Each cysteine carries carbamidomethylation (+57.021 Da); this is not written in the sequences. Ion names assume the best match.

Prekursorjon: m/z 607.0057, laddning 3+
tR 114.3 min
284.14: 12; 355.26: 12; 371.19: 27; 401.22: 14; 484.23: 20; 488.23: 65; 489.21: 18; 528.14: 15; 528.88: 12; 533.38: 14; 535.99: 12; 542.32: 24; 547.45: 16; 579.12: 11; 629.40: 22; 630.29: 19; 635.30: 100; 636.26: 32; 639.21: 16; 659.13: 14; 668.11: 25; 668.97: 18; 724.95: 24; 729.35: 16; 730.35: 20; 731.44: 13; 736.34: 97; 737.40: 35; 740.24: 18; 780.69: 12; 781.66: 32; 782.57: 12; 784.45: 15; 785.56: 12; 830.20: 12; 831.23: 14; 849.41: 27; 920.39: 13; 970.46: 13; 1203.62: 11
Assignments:
401.22	y(3)
488.23	y(4)
635.30	y(5)
736.34	y(6)
849.41	y(7)
920.39	y(8)
1203.62	y(10)
724.95	y(12)++
781.66	y(13)++
830.20	y(14)++
371.19	b(3)
484.23	b(4)
970.46	b(8)
542.32	b(9)++
533.38	b(9)-H2O++
489.21	y(4) 13C
636.26	y(5) 13C
737.40	y(6) 13C
Proposed sequence: CPLLK[+4.0251]PWALTFSYGR[+6.0201]
Chance of being right: 99%
PTMs: a SILAC label on K5 and a heavy SILAC label on R15
Formula: C80[13C]6H125[2H]4N21O20S
Mass error: +3.1 ppm
Cleavages seen: 11 of 14
Organism: Homo sapiens
Neutral mass: 1817.995 Da
Residues the ladder does not order: P6-W7, Y13-R15

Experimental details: Biological source: Homo sapiens. Conditions of this sample: strain: RPE-1; material: cell lysate; extract: GFP nanotrap immunoprecipitation; silac channels: GFP (light), GFP-SNX3 (medium), GFP-SNX12 (heavy). Proteins were subjected to digestion with trypsin. The measurements used LTQ Orbitrap Velos as the mass spectrometer and CID for fragmentation. The fragment scans are low resolution (about ±0.5 m/z).